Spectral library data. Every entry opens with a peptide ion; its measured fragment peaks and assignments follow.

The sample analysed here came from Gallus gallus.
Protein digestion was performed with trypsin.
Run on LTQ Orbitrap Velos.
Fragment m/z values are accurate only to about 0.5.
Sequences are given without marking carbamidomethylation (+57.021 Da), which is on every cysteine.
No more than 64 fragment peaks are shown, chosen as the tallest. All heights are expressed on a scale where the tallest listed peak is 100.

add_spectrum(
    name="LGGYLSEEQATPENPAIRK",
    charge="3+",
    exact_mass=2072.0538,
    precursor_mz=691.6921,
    productMz=[216.12,218.20,227.15,228.18,240.19,242.16,243.25,244.18,246.32,278.27,345.20,346.34,354.41,363.29,364.27,365.39,387.38,391.26,459.34,460.35,476.38,489.34,500.38,504.19,505.30,514.42,546.59,555.49,570.47,577.13,584.39,585.49,645.22,647.65,659.41,740.49,742.26,742.90,751.61,752.48,785.61,786.55,795.51,833.11,841.95,842.85,862.18,865.55,888.53,906.73,923.64,924.63,925.58,935.43,952.17,953.06,977.49,980.71,981.56,1027.68,1028.72,1164.78,1165.87,1235.67],
    i=[23,22,17,24,17,59,25,28,13,23,20,11,12,71,12,12,12,40,18,22,36,24,14,31,14,18,13,11,12,22,24,12,11,11,10,11,31,16,24,13,100,27,12,17,73,50,15,11,14,15,22,23,13,16,36,21,13,39,13,31,15,26,13,12],
    label=["","","","b3","","","","y4^2","","","","","","a4","","","","b4","","","a5","b9^2","","b5","b5 M+1","","","","","","y5","y5 M+1","","","","","y13^2","","","","y14^2","","","y15-H2O^2","y15^2","","","","","","y16^2","y8","y8 M+1","","y17^2","","b9","y18^2","","","","","",""]
)
Confidence in the match: 99%